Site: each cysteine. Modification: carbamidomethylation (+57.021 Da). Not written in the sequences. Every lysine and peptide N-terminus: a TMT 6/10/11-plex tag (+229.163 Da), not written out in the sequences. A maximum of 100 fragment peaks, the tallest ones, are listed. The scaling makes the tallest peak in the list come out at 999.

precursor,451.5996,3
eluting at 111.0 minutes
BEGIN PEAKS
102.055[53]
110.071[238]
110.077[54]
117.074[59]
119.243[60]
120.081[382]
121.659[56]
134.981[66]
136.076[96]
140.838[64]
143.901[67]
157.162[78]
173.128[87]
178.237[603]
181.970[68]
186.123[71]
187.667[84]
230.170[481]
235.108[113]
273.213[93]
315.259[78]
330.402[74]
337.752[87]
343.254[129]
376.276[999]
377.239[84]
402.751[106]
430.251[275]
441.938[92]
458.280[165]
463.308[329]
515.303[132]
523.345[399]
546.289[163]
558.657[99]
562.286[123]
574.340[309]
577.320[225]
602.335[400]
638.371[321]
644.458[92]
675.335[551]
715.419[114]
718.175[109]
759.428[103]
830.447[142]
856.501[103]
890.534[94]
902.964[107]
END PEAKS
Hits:
1) LDGSLDFK 99%
PTMs: only the fixed ones
Molecular formula: C56[13C]8H103N11[15N]2O18
Bonds covered: 7 of 7
Taxon: Felis catus
Order not shown by the fragments: none
What each peak is: F immonium (120.081) | cleaved tag (230.170) | a1 (315.259) | b1 (343.254) | y1 (376.276) | b2 (458.280) | b3 (515.303) | y2 (523.345) | a4 (574.340) | b4 (602.335) | y3 (638.371) | b5 (715.419) | b6 (830.447)

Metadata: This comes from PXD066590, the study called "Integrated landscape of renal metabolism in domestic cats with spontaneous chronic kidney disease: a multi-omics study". Derived from Felis catus. The sample: material: kidney medulla. The proteins had been digested by trypsin. Instrument | Orbitrap Fusion Lumos.